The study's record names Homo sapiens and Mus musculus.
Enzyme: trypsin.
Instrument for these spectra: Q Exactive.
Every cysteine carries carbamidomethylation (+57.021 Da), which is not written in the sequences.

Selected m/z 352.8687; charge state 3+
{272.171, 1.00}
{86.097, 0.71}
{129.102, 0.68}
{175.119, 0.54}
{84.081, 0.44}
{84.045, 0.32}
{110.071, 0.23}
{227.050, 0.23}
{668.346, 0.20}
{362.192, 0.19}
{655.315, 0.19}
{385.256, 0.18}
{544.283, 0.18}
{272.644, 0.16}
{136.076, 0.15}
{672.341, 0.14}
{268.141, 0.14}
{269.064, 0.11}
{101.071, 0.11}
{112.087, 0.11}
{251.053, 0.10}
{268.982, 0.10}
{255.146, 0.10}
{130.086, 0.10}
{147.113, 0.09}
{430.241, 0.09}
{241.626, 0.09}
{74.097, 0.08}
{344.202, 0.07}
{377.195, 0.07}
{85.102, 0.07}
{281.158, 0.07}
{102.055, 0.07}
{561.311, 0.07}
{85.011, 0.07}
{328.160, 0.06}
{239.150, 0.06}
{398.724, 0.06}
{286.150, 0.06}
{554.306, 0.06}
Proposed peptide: VRSSNQLPR
P(correct): 0.99
Mods: none
Chemical formula: C43H77N17O14
Monoisotopic mass: 1055.5836 Da
Explained intensity: 52%
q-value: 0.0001
Observed mass: 1055.584 Da
Order not fixed by the main ion series: V1-S4
Fragment annotation:
{272.171, 1.00} [y(2)]
{86.097, 0.71} [imm L/I]
{129.102, 0.68} [?]
{175.119, 0.54} [y(1)]
{84.081, 0.44} [?]
{84.045, 0.32} [imm Q-NH3]
{110.071, 0.23} [?]
{227.050, 0.23} [?]
{668.346, 0.20} [?]
{362.192, 0.19} [?]
{655.315, 0.19} [b(6)-NH3]
{385.256, 0.18} [y(3)]
{544.283, 0.18} [b(5)]
{272.644, 0.16} [b(5)²⁺]
{136.076, 0.15} [?]
{672.341, 0.14} [b(6)]
{268.141, 0.14} [?]
{269.064, 0.11} [?]
{101.071, 0.11} [imm Q]
{112.087, 0.11} [imm R-NH3]
{251.053, 0.10} [?]
{268.982, 0.10} [?]
{255.146, 0.10} [y(2)-NH3]
{130.086, 0.10} [?]
{147.113, 0.09} [?]
{430.241, 0.09} [b(4)]
{241.626, 0.09} [?]
{74.097, 0.08} [?]
{344.202, 0.07} [?]
{377.195, 0.07} [?]
{85.102, 0.07} [?]
{281.158, 0.07} [?]
{102.055, 0.07} [?]
{561.311, 0.07} [?]
{85.011, 0.07} [?]
{328.160, 0.06} [b(6)-NH3²⁺]
{239.150, 0.06} [b(2)-NH3]
{398.724, 0.06} [?]
{286.150, 0.06} [?]
{554.306, 0.06} [?]